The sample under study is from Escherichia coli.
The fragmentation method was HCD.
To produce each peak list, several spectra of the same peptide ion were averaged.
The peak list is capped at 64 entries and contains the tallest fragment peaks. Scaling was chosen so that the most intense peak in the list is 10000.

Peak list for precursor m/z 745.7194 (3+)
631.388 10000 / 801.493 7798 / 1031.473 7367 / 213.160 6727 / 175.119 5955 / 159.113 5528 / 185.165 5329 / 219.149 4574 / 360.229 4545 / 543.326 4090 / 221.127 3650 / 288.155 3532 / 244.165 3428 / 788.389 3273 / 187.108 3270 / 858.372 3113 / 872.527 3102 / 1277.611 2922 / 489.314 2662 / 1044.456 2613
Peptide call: SVTFPKC[Carbamidomethyl]EDLDAAGIAASVKR
Certainty: 0.90
Molecular formula: C96H159N27O32S | Calculated mass: 2234.1365 Da | Share of listed intensity explained: 53% | Organism: Escherichia coli | Order taken from the database: S1-V2, F4-K6, C7-A12, G14-I15, S18-K20
Assignments:
ion	m/z
y6	631.388
y8	801.493
y1	175.119
a2	159.113
y5-NH3	543.326
b3	288.155
y15++	788.389
b2	187.108
y9	872.527
y4	489.314